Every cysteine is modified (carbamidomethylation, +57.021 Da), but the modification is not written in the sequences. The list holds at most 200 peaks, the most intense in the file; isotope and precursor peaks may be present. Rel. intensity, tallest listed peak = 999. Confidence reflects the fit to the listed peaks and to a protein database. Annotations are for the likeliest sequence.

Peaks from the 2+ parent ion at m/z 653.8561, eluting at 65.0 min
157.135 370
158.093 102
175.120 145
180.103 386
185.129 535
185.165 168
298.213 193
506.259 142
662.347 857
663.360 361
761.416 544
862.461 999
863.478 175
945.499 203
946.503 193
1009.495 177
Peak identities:
- 175.120: y1+ +R
- 506.259: y4+ +ETT
- 662.347: y6+ +GV
- 761.416: y7+ +V
- 862.461: y8+ +T
- 1009.495: y9+ +M[+15.9949]
- 185.129: b2+ +AL
- 298.213: b3+ +L
- 158.093: y1-NH3+
- 945.499: y9-CH4SO+
- 157.135: a2+
- 946.503: y9-CH4SO+ isotope
Best match: ALLM[+15.9949]TVGVETTR [0.99]
Theoretical neutral mass: 1305.6962 Da
Backbone bonds with an ion: 7 of 11
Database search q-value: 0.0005
Protein match: Amino acid transporter transmembrane domain-containing protein (THAPSDRAFT_270139, B8CGK7)
Neutral mass: 1305.698 Da
Stretches of unproven order: A1-L2, G7-V8, E9-T11

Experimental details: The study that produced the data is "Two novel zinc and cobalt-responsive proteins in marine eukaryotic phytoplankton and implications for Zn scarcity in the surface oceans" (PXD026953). The sample: organism: Thalassiosira pseudonana; strain: CCMP1335; material: whole cells; treatment: cobalt added (no zinc); time: log phase; medium: EDTA-buffered trace metal seawater medium. The proteins underwent trypsin digestion. The spectra were recorded on Q Exactive.